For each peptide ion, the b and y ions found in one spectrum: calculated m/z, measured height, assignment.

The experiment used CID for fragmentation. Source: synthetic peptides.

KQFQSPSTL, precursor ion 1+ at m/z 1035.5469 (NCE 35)
320.182	1	y3
404.229	13	b3
417.234	37	y4
504.266	30	y5
532.288	14	b4
619.320	100	b5
632.325	9	y6
716.373	7	b6
779.393	34	y7
803.405	28	b7
904.452	77	b8
907.452	24	y8

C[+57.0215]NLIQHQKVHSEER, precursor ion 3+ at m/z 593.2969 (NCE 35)
175.119	5	y1
217.106	1	y3^2
275.081	29	b2
304.162	50	y2
329.151	16	y5^2
378.685	8	y6^2
383.687	2	b6^2
388.165	42	b3
433.204	3	y3
442.733	11	y7^2
447.716	3	b7^2
501.249	10	b4
506.762	12	y8^2
511.764	10	b8^2
520.236	32	y4
561.298	39	b9^2
575.292	80	y9^2
629.827	41	b10^2
639.321	35	y10^2
657.295	48	y5
673.343	2	b11^2
695.863	100	y11^2
737.865	57	b12^2
752.405	85	y12^2
756.363	23	y6
766.366	9	b6
802.386	20	b13^2
809.426	12	y13^2
884.458	7	y7
894.425	5	b7
1012.517	3	y8
1022.520	4	b8
1121.588	3	b9
1149.576	1	y9
1277.635	1	y10

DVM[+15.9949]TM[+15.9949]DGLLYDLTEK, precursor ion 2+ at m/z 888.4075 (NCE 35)
276.155	3	y2
362.138	9	b3
377.203	20	y3
441.234	1	y7^2
463.186	5	b4
490.287	17	y4
526.287	1	y9^2
605.314	69	y5
610.221	9	b5
657.318	1	y11^2
725.248	12	b6
768.377	100	y6
781.360	100	y13^2
782.270	8	b7
830.894	17	y14^2
881.461	44	y7
895.354	3	b8
994.546	11	y8
1008.438	46	b9
1051.567	31	y9
1166.594	44	y10
1171.501	36	b10
1286.528	7	b11
1313.629	17	y11
1399.612	14	b12
1414.677	34	y12
1500.660	7	b13
1561.712	2	y13
1629.702	5	b14

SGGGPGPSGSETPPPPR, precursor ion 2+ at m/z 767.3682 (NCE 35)
259.104	1	b4
272.172	2	y2
356.156	1	b5
369.224	8	y3
413.178	2	b6
440.730	1	y8^2
466.277	14	y4
469.241	1	y9^2
510.231	1	b7
561.283	5	y11^2
563.330	100	y5
589.794	1	y12^2
597.263	3	b8
638.320	82	y13^2
654.284	1	b9
664.378	15	y6
666.831	29	y14^2
695.341	23	y15^2
723.852	5	y16^2
741.316	3	b10
793.420	6	y7
870.359	6	b11
880.452	7	y8
937.474	16	y9
971.406	33	b12
1024.506	4	y10
1068.459	6	b13
1121.559	23	y11
1165.512	5	b14
1178.580	4	y12
1262.565	2	b15
1275.633	3	y13
1332.654	1	y14
1359.618	1	b16
1389.676	1	y15

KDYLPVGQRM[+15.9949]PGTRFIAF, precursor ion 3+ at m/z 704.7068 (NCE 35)
204.100	1	b3^2
237.123	1	y2
244.129	4	b2
309.168	1	b5^2
327.192	1	y5^2
350.207	1	y3
387.213	1	b7^2
406.227	1	y7^2
407.193	2	b3
451.243	1	b8^2
454.753	1	y8^2
497.276	1	y4
520.277	8	b4
528.271	1	y9^2
529.293	1	b9^2
602.811	2	b10^2
606.321	2	y10^2
617.329	1	b5
651.337	1	b11^2
653.377	1	y5
670.351	2	y11^2
698.861	1	y12^2
716.398	2	b6
730.372	1	b13^2
748.396	3	y13^2
754.425	1	y6
773.419	1	b7
796.922	100	y14^2
808.422	1	b14^2
811.446	1	y7
853.464	15	y15^2
881.956	1	b15^2
901.478	1	b8
908.499	4	y8
934.996	44	y16^2
938.499	2	b16^2
974.017	8	b17^2
992.509	82	y17^2
1055.534	1	y9
1057.579	1	b9
1204.614	1	b10
1211.635	1	y10
1301.667	1	b11
1339.694	1	y11

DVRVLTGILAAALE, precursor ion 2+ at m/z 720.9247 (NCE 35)
215.103	1	b2
261.145	3	y2
332.182	3	y3
371.204	1	b3
371.216	1	b7^2
403.219	2	y4
427.758	1	b8^2
470.272	1	b4
474.256	2	y5
484.300	1	b9^2
519.819	4	b10^2
555.338	13	b11^2
583.356	3	b5
587.340	6	y6
590.856	100	b12^2
613.877	1	y12^2
647.398	26	b13^2
663.411	1	y13^2
684.404	2	b6
700.424	1	y7
741.425	1	b7
757.445	1	y8
854.509	10	b8
858.493	2	y9
967.594	7	b9
971.577	1	y10
1038.631	7	b10
1070.646	1	y11
1109.668	13	b11
1180.705	14	b12
1226.747	1	y12
1293.789	1	b13

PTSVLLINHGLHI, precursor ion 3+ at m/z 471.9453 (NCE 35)
132.102	1	y1
199.108	15	b2
220.137	1	y4^2
269.161	11	y2
286.140	2	b3
288.666	5	y5^2
345.688	9	y6^2
382.245	2	y3
385.208	9	b4
402.230	14	y7^2
439.266	14	y4
458.772	14	y8^2
488.285	4	b9^2
498.292	10	b5
515.314	20	y9^2
516.795	6	b10^2
564.848	11	y10^2
573.338	3	b11^2
576.325	16	y5
608.364	100	y11^2
611.376	21	b6
641.867	29	b12^2
658.888	49	y12^2
690.368	24	y6
724.460	4	b7
803.452	14	y7
838.503	1	b8
916.536	5	y8
975.562	1	b9
1029.620	2	y9
1032.584	1	b10
1128.689	1	y10
1145.668	2	b11
1215.721	1	y11

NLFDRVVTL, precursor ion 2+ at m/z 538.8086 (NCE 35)
228.134	16	b2
233.150	50	y2
294.197	1	y5^2
332.218	5	y3
373.203	1	b6^2
375.203	11	b3
422.737	5	b7^2
425.245	2	y7^2
431.286	1	y4
473.261	52	b8^2
481.787	4	y8^2
490.230	2	b4
587.388	3	y5
646.331	3	b5
702.414	16	y6
745.399	14	b6
844.468	100	b7
849.483	64	y7
945.515	11	b8
962.567	1	y8

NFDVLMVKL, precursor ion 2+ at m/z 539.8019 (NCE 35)
260.197	6	y2
262.119	5	b2
302.199	1	y5^2
359.265	3	y3
377.146	3	b3
409.246	14	y7^2
474.255	100	b8^2
476.214	6	b4
482.780	30	y8^2
490.306	13	y4
589.298	3	b5
603.390	3	y5
702.458	3	y6
720.339	2	b6
817.485	8	y7
819.407	11	b7
947.502	11	b8
964.554	6	y8

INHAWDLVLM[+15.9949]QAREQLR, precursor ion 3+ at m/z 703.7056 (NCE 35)
228.134	1	b2
273.156	1	y4^2
288.203	2	y2
351.206	4	y5^2
365.193	11	b3
369.172	1	b6^2
416.262	4	y3
436.230	8	b4
450.754	1	y7^2
475.248	1	b8^2
524.272	3	y8^2
545.304	2	y4
580.814	2	y9^2
605.308	4	b10^2
622.310	11	b5
669.337	5	b11^2
686.890	35	y11^2
737.337	5	b6
744.404	22	y12^2
772.442	1	y6
782.906	1	b13^2
837.443	100	y13^2
847.428	4	b14^2
850.421	2	b7
872.962	84	y14^2
900.501	1	y7
911.457	4	b15^2
941.491	44	y15^2
949.489	6	b8
967.999	2	b16^2
1047.536	1	y8
1062.573	1	b9
1160.620	1	y9
1209.609	1	b10
1259.689	1	y10
1408.704	1	b12

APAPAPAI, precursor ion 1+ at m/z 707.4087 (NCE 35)
203.139	1	y2
240.134	6	b3
300.192	56	y3
337.187	12	b4
371.229	4	y4
408.224	38	b5
468.282	100	y5
505.277	3	b6
539.319	20	y6
576.314	14	b7
636.372	5	y7

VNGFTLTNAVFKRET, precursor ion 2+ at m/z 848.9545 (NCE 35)
249.108	1	y2
271.140	3	b3
405.209	18	y3
418.208	4	b4
482.764	2	y8^2
519.256	2	b5
533.288	24	y9^2
533.304	24	y4
632.340	8	b6
640.354	16	y11^2
680.373	67	y5
713.888	13	y12^2
724.904	17	b13^2
733.388	20	b7
742.399	62	y13^2
779.441	31	y6
789.425	100	b14^2
799.420	47	y14^2
850.478	1	y7
918.468	6	b9
964.521	38	y8
1017.536	8	b10
1065.569	61	y9
1164.605	3	b11
1178.653	28	y10
1279.700	31	y11
1292.700	2	b12
1426.769	1	y12
1448.801	1	b13
1483.790	6	y13
1597.833	1	y14

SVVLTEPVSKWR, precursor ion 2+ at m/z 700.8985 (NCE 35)
286.176	16	b3
361.198	7	y2
386.727	6	y6^2
399.260	8	b4
451.248	1	y7^2
489.293	3	y3
500.308	5	b5
501.772	7	y8^2
558.314	38	y9^2
576.325	7	y4
607.848	65	y10^2
629.350	1	b6
657.382	3	y11^2
675.394	2	y5
726.403	1	b7
772.446	100	y6
825.472	1	b8
901.489	40	y7
912.504	1	b9
1002.537	57	y8
1040.599	2	b10
1115.621	23	y9
1214.689	7	y10
1226.678	4	b11